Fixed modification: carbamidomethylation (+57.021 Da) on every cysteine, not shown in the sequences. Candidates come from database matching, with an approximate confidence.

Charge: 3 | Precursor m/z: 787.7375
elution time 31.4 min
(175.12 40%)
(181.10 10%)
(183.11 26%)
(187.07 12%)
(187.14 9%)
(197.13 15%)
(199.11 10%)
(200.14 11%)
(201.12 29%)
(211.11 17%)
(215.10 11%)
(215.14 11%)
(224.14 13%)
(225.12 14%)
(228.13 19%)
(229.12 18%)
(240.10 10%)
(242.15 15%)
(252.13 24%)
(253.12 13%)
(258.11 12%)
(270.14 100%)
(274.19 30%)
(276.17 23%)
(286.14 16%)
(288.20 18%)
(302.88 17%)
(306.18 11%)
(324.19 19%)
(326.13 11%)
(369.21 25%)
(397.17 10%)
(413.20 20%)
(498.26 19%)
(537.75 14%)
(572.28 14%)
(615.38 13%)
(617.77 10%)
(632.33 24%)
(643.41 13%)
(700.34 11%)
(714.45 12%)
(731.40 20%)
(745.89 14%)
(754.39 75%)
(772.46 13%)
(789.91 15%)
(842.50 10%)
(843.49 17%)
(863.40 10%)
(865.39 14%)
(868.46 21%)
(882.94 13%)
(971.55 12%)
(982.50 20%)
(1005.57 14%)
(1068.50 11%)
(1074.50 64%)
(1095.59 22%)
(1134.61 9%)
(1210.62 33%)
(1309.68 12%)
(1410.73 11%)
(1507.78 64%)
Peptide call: (ac)-LNVEVDAAPTVDLNHVLNETR, 0.85
Mods: acetylation on the N-terminus
Precursor error: -2.8 ppm
Bond coverage: 16 of 20
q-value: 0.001
Residues the ladder does not order: L1-N2, D6-A7, L17-E19
Identified fragments: y1 = 175.12; PT-H2O internal = 181.10; TV-H2O internal = 183.11; DA internal = 187.07; PT internal = 199.11; LN-CO internal = 200.14; TV internal = 201.12; VE-H2O internal = 211.11; VD internal = 215.10; LN internal = 228.13; VE internal = 229.12; a2 = 242.15; b2-H2O = 252.13; b2-NH3 = 253.12; DAA internal = 258.11; b2 = 270.14; y2 = 276.17; VDA internal = 286.14; b3 = 369.21; PTVD internal = 413.20; b4 = 498.26; y5 = 632.33; y6 = 731.40; y13-NH3++ = 745.89; y13++ = 754.39; y14++ = 789.91; y7 = 868.46; y16++ = 882.94; y8 = 982.50; y9 = 1095.59; y10 = 1210.62; y11 = 1309.68; y12 = 1410.73; y13 = 1507.78

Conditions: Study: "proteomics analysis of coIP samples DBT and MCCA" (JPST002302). Sample organism: Mus musculus. Heart lysates in RIPA buffer immunoprecipitated with anti-DBT, anti-MCCA or IgG on protein G beads; tryptic peptides analysed label-free by nanoLC C18 on Q Exactive HF, positive ESI, data-dependent acquisition. The sample: genotype: wild type; treatment: anti-MCCA antibody pull-down. enzyme=trypsin. Fragmentation | HCD.